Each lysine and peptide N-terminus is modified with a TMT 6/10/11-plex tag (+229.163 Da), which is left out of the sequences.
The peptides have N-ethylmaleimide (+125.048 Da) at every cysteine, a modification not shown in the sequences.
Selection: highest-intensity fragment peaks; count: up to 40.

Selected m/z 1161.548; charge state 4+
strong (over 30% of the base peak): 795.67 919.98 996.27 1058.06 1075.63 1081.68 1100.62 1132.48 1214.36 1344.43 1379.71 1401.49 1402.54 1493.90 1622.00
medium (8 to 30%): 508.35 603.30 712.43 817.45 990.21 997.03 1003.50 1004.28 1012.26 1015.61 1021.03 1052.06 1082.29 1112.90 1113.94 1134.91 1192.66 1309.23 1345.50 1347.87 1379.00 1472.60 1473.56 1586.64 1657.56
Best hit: KVDVDEYDENKFVDEEDGGDGQAGPDEGEVDSCLR
Conf.: 90%
Next best: nothing close
Monoisotopic mass: 4642.1386 Da | Bonds covered: 14 of 34 | Organism: Mus musculus
Peak annotations:
- y4+, 603.30
- y6+ +VD, 817.45
- y8+ +GE, 1003.50
- y9+ +E, 1132.48
- y11+ +PD, 1344.43
- y12+ +G, 1401.49
- y13+ +A, 1472.60
- y15+ +GQ, 1657.56
- y28+++, 1112.90
- b5+, 1015.61
- b5++, 508.35
- b11++, 1012.26
- b13++ +FV, 1134.91
- b14++ +D, 1192.66
- b17++ +EED, 1379.00
- b17+++, 919.98
- b20++ +GGD, 1493.90
- b20+++, 996.27
- b22++ +GQ, 1586.64
- b22+++, 1058.06
- b23++ +A, 1622.00
- b23+++, 1081.68
- b24+++ +G, 1100.62
- b27+++ +PDE, 1214.36
- b31+++, 1347.87
- y11+ iso1, 1345.50
- y12+ iso1, 1402.54
- y13+ iso1, 1473.56

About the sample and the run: The sample comes from Mus musculus. Proteins were proteolysed with trypsin. Instrument: LTQ Orbitrap Velos, CID. Expect fragment mass errors of up to 0.5 m/z.